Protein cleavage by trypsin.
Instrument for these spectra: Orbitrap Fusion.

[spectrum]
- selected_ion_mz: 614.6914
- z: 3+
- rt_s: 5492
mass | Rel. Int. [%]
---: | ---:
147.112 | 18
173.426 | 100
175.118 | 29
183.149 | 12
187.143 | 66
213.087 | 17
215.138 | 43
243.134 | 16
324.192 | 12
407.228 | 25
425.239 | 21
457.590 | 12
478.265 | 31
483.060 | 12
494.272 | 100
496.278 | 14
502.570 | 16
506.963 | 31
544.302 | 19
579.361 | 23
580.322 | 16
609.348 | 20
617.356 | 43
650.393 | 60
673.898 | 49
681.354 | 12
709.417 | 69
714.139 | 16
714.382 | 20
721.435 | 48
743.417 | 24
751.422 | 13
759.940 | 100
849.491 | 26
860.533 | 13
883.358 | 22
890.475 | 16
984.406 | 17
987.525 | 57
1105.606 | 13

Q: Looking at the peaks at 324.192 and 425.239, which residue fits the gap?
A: A residue mass of 101.048, that of threonine (T), matches the observed gap of 101.047.

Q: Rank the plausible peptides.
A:
- (pyro)-QVITALKQQQAAYLKR	99%

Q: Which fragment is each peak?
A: 759.94 y13++ | 709.42 y12++ | 187.14 internal IT-CO | 650.39 y5 | 673.90 y11++ | 721.44 y6 | 617.36 y10++ | 215.14 internal IT | 478.27 b5-H2O | 506.96 y13+++ | 175.12 y1 | 849.49 y7 | 407.23 b4-H2O | 579.36 y4 | 425.24 b4 | 496.28 b5 | 1105.61 y9 | 751.42 y13-NH3++ | 324.19 b3